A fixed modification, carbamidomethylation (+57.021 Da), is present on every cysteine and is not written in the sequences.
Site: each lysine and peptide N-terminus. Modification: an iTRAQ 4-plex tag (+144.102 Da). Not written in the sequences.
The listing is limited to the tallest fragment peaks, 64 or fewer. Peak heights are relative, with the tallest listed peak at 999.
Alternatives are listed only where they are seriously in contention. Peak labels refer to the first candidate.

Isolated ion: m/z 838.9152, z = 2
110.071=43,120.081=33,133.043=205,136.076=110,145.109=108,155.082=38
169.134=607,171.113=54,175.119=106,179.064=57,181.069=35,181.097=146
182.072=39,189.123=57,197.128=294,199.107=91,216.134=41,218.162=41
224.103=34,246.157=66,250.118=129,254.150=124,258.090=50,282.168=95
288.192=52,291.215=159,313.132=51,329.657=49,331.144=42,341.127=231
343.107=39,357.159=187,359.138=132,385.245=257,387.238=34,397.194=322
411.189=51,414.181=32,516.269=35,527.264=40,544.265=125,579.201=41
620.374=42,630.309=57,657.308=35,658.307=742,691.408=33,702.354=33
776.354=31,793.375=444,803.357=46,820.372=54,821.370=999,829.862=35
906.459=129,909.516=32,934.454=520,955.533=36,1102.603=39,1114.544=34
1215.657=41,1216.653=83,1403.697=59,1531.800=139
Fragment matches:
189.123: y2+
288.192: y3+
385.245: y4+
282.168: b1+
397.194: b2+
544.265: b3+
658.307: b4+
821.370: b5+
934.454: b6+
171.113: y2-H2O+
803.357: b5-H2O+
1114.544: b8-H2O+
516.269: a3+
630.309: a4+
793.375: a5+
906.459: a6+
169.134: internal PV-CO
181.097: internal PT-H2O
197.128: internal PV
199.107: internal PT
254.150: internal PVG
258.090: internal CP
341.127: internal PTC-H2O
357.159: internal CPV
359.138: internal PTC
414.181: internal CPVG
110.071: Imm-H
120.081: Imm-F
133.043: Imm-C(cam)
136.076: Imm-Y
145.109: cleaved tag
Match: HDFNYLPTCPVGL (high)
Molecular formula: C74[13C]3H113N18[15N]O21S
Calculated mass: 1675.8150 Da
Error: +0.5 ppm
Explained intensity: 78%
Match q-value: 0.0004
From protein: Stabilizer of axonemal microtubules 1 (Saxo1, B1AXP3)
Taxon: Mus musculus
Observed mass: 1675.816 Da

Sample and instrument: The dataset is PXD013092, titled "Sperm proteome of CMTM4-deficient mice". This sample is of Mus musculus origin. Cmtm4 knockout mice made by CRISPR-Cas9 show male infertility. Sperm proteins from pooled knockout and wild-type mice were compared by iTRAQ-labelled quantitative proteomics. The sample: material: sperm; itraq mix: Cmtm4 knockout and wild type. The sample was digested using trypsin. Acquisition was done on Q Exactive.